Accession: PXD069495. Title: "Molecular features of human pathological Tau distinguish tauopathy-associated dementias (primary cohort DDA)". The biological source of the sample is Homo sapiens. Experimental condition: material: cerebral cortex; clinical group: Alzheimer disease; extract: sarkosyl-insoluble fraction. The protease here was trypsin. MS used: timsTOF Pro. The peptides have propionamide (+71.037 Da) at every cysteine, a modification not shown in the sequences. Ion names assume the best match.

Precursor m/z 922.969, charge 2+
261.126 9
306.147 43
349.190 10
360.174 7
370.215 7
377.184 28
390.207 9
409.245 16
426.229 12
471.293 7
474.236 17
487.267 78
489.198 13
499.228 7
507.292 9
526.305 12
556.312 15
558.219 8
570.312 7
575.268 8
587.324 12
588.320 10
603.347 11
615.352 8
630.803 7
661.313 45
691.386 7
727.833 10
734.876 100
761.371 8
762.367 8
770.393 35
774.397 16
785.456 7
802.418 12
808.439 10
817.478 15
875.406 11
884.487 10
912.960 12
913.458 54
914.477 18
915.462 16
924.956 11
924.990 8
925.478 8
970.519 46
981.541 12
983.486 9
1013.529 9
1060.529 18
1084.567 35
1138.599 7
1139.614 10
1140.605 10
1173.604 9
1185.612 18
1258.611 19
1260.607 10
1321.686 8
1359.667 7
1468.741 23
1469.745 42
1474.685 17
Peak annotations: {"390.207": "y3+", "487.267": "y4+", "661.313": "y5+", "774.397": "y6+", "970.519": "y8+", "1084.567": "y9+", "1258.611": "y10+", "1468.741": "y12+", "734.876": "y12++", "770.393": "y13++", "306.147": "b3+", "377.184": "b4+", "474.236": "b5+", "587.324": "b6+", "761.371": "b7+", "875.406": "b8+", "349.190": "a4+"}
Candidates, best first:
1) SAFAPICNPVLCPWGK - 99%
Modifications: only the fixed ones
Molecular formula: C85H129N21O21S2
Calculated monoisotopic mass: 1843.9113 Da
Explained intensity: 49%
Source protein: S-formylglutathione hydrolase (ESD, P10768)
Protein positions: 170-185
Species: Homo sapiens
Precursor neutral mass: 1843.923 Da
Termini: one end was not made by the enzyme
Order taken from the database: S1-F3, P9-V10, W14-K16